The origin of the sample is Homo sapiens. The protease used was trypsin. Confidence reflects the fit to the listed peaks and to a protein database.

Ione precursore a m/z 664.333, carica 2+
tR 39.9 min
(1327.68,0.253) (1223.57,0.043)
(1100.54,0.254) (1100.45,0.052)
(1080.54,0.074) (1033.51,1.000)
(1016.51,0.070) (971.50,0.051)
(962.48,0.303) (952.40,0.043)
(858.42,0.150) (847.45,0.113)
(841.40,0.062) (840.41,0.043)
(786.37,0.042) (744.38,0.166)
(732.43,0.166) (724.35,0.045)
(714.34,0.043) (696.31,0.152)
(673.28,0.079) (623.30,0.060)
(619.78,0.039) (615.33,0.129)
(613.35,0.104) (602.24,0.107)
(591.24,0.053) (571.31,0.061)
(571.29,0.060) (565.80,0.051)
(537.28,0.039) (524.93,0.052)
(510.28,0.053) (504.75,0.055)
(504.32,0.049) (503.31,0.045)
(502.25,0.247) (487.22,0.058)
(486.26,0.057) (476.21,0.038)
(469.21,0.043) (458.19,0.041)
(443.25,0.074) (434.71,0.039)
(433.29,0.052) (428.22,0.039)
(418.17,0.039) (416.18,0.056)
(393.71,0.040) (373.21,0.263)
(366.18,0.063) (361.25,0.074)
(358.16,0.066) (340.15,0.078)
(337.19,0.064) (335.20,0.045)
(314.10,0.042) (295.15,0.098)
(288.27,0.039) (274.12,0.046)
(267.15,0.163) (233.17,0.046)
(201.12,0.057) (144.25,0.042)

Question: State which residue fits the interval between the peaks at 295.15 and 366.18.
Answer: The match is alanine (A): gap 71.03, residue mass 71.04.

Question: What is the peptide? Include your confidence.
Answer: FFADDTQAALTK - secure, 99%

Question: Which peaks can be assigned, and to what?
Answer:
- a2, 267.15
- b2, 295.15
- y3, 361.25
- b3, 366.18
- int. DTQA, 416.18
- y5, 503.31
- y7, 732.43
- y8, 847.45
- y9, 962.48
- y10, 1033.51

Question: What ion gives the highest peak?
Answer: The peak at m/z 1033.51 is the ion y10, which here means the last 10 residues (ADDTQAALTK), charge 1+.

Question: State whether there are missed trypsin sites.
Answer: None.

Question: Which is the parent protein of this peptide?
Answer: E3 UFM1-protein ligase 1 (UFL1, O94874), residues 560 to 571.